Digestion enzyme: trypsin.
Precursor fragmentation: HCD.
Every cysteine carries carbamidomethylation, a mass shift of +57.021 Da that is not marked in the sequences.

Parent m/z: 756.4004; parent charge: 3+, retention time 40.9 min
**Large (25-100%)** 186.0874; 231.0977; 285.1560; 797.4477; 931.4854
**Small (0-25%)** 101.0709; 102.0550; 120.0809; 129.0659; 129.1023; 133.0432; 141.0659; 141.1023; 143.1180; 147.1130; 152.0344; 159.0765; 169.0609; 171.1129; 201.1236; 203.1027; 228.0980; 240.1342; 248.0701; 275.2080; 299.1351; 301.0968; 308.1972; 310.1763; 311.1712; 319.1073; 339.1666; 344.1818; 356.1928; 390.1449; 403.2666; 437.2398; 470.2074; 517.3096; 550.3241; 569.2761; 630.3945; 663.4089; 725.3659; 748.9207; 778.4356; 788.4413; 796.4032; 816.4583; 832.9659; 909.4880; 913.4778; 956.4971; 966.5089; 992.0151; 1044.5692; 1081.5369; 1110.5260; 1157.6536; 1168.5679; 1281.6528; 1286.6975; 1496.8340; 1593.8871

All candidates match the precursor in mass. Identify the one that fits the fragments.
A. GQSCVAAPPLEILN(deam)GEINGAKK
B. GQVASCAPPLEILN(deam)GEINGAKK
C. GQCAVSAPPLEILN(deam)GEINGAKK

B, that is, GQVASCAPPLEILN(deam)GEINGAKK.

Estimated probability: 90%
Explained peaks:
| m/z | ion |
|---|---|
| 797.4477 | y15^2+ |
| 186.0874 | b2 |
| 931.4854 | y9 |
| 285.1560 | b3 |
| 169.0609 | b2-NH3 |
| 1044.5692 | y10 |
| 816.4583 | y8 |
| 1593.8871 | y15 |
| 1496.8340 | y14 |
| 437.2398 | internal PPLE |
| 1157.6536 | y11 |
| 129.1023 | y1-H2O |
| 129.0659 | internal GA |
| 788.4413 | y15-H2O^2+ |
| 319.1073 | internal ASC |
| 1286.6975 | y12 |
| 832.9659 | y16^2+ |
| 147.1130 | y1 |
| 550.3241 | internal PPLEI |
| 517.3096 | y5 |
| 141.0659 | internal AS-H2O |
| 748.9207 | y14^2+ |
| 301.0968 | internal ASC-H2O |
| 663.4089 | internal PPLEIL |
| 171.1129 | internal VA |
| 992.0151 | y19^2+ |
| 630.3945 | y6 |
| 356.1928 | b4 |
| 308.1972 | internal PPL |
| 956.4971 | y18^2+ |
| 102.0550 | Imm-E |
| 1110.5260 | b11 |
| 133.0432 | Imm-C(cam) |
| 275.2080 | y2 |
| 913.4778 | y9-H2O |
| 403.2666 | y4 |
| 339.1666 | b4-NH3 |
| 143.1180 | internal VA-CO |
| 390.1449 | internal ASCA |
| 248.0701 | internal SC |
| 159.0765 | internal AS |
| 101.0709 | Imm-Q |